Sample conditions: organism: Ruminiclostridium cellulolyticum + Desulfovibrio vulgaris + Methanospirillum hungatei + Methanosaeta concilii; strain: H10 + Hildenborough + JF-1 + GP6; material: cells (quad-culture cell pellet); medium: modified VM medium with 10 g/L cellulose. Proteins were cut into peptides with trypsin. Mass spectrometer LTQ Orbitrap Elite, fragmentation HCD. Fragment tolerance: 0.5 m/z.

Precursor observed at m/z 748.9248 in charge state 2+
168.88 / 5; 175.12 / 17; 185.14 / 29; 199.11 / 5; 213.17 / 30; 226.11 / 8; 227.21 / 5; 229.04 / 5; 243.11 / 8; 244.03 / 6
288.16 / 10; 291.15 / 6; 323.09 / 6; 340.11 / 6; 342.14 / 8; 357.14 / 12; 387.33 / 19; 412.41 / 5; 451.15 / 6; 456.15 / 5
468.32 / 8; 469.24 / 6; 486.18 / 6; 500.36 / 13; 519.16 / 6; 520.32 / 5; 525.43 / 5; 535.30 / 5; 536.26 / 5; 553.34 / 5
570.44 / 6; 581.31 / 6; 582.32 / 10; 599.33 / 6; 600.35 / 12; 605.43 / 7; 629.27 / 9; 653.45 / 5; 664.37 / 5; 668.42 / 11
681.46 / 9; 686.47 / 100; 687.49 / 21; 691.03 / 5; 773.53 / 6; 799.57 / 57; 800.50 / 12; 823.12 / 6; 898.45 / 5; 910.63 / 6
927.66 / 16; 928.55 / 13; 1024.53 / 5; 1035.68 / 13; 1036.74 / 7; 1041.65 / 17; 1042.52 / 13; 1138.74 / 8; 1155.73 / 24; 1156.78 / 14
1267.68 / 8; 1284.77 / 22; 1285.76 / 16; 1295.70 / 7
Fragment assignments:
y1+ 175.12
y2+ 288.16
y3+ 387.33
y4+ 500.36
y6+ 686.47
y7+ 799.57
y8+ 927.66
y9+ 1041.65
y10+ 1155.73
y11+ 1284.77
b2+ 213.17
b3+ 342.14
b4+ 456.15
b5+ 570.44
y6-H2O+ 668.42
y8-NH3+ 910.63
y9-NH3+ 1024.53
y10-NH3+ 1138.74
y11-NH3+ 1267.68
b5-NH3+ 553.34
b6-NH3+ 681.46
a2+ 185.14
y6+ isotope 687.49
y7+ isotope 800.50
y9+ isotope 1042.52
y10+ isotope 1156.78
y11+ isotope 1285.76
Peptide call: VLENNQIGEIVLR - confident, 99%
Modified residues: none | Mass error: -0.5 ppm | Matched intensity: 67% | Bonds covered: 10 of 12 | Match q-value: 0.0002 | Species: Ruminiclostridium cellulolyticum | Precursor neutral mass: 1495.835 Da